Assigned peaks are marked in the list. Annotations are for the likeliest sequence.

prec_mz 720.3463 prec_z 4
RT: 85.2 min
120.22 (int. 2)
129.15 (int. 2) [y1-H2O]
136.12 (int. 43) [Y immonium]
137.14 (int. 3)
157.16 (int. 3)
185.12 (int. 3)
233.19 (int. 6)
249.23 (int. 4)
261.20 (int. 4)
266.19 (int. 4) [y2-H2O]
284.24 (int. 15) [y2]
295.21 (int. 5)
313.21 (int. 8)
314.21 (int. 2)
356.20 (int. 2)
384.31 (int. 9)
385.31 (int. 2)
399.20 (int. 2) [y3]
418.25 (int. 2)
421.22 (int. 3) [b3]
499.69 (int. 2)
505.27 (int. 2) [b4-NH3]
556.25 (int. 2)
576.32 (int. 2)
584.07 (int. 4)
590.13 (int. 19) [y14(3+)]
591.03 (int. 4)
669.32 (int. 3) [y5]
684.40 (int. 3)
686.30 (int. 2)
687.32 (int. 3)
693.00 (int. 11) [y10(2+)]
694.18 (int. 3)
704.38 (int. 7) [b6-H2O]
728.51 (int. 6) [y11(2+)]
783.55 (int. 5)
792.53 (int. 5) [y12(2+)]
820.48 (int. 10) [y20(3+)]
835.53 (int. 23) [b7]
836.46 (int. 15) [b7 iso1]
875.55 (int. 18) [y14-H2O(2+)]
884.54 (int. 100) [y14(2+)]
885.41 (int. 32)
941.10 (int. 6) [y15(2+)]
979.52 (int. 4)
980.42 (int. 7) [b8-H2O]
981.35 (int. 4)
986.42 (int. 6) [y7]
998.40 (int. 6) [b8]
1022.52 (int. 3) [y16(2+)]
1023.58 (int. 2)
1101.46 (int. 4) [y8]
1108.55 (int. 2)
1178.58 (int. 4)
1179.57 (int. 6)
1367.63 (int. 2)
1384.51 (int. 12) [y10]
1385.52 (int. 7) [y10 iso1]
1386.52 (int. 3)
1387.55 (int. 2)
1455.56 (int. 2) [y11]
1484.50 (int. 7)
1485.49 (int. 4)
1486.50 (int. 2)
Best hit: QEYTSLLYIPSQAPWDMWNRDHK
Certainty: 0.99
Mass error: +0.6 ppm; Bond coverage: 12 of 22

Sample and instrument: The sample was digested using trypsin. Peptides were fragmented with HCD and the spectra were recorded on Orbitrap Fusion. The fragment scans are low resolution (about ±0.5 m/z).